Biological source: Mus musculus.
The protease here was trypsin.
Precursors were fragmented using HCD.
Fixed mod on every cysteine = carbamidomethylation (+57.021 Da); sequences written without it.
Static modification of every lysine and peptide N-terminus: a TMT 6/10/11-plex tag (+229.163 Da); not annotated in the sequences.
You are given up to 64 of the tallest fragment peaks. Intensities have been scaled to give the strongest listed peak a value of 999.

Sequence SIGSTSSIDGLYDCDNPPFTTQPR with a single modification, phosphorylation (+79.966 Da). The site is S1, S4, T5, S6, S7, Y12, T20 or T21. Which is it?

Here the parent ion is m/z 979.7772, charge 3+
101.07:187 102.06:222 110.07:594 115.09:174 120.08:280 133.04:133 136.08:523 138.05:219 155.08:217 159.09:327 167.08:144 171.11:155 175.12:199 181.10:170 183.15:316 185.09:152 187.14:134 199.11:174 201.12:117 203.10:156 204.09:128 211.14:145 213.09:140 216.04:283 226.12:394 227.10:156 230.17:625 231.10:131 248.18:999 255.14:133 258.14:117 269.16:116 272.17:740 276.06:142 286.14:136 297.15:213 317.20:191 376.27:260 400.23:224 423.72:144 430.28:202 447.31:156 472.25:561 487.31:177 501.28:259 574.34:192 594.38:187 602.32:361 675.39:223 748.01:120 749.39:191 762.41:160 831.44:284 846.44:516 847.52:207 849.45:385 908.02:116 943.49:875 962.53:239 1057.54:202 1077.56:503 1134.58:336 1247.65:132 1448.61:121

So it is Y12: SIGSTSSIDGLY[Phospho]DCDNPPFTTQPR. Judged by b7 at 849.45, b9 at 1077.56 and b10 at 1134.58, the fit is to Y12 and not to S7. The assignment to Y12 agrees with b7 at 849.45, b9 at 1077.56 and b10 at 1134.58, while the assignment to S6 does not. Supporting ion data: b7 at 849.45, b9 at 1077.56 and b10 at 1134.58. Fit: Y12, not T5.

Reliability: 0.99
Explained peaks: y8 (943.49) | y2 (272.17) | intact tag (230.17) | y8^2+ (472.25) | Imm-Y (136.08) | y7 (846.44) | b9 (1077.56) | internal-QP (226.12) | b7 (849.45) | y5 (602.32) | b10 (1134.58) | b7-H2O (831.44) | Imm-Y(ph) (216.04) | Imm-F (120.08) | y4 (501.28) | b8 (962.53) | y3 (400.23) | b5 (675.39) | b2 (430.28) | y9 (1057.54) | y1 (175.12) | b4 (574.34) | y6 (749.39) | b1 (317.20) | Imm-Q (101.07) | b3 (487.31) | b6 (762.41) | internal-TT (203.10) | internal-IG (171.11) | internal-TT-H2O (185.09) | y7^2+ (423.72) | internal-DC (276.06) | internal-IDG (286.14) | y2-NH3 (255.14) | Imm-C(cam) (133.04) | internal-SI (201.12) | internal-IGS (258.14)